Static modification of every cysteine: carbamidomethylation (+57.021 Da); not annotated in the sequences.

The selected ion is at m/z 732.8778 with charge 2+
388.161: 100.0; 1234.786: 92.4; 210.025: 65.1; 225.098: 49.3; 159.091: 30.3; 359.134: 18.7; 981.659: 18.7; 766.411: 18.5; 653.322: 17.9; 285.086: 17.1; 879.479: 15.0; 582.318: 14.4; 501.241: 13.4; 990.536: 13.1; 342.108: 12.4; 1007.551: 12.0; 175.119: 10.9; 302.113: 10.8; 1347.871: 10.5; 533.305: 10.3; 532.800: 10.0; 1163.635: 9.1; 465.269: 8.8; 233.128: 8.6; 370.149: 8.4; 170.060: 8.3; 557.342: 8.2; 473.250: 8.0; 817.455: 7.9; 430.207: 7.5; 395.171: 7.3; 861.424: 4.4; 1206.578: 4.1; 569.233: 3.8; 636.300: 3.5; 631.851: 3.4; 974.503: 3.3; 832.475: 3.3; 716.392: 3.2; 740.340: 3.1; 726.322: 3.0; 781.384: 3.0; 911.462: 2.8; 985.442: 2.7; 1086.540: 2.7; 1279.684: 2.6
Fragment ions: 653.32 y5; 766.41 y6 +L; 879.48 y7 +I; 1007.55 y8 +Q; 1163.64 y10 +GV; 582.32 y10 2+; 302.11 b2 +WD; 359.13 b3 +G; 636.30 y5-NH3; 990.54 y8-NH3; 569.23 b5-NH3; 159.09 immonium W
Putative IDs:
1) WDGVQILNQYTK (99%)
Modifications: none
Explained intensity: 24%
Bonds covered: 6 of 11
Order not shown by the fragments: W1-D2, N8-K12

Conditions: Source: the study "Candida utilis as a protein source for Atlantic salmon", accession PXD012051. The sample derives from Salmo salar. The sample: material: blood plasma. Peptides were generated by digestion with trypsin. Which instrument? Q Exactive.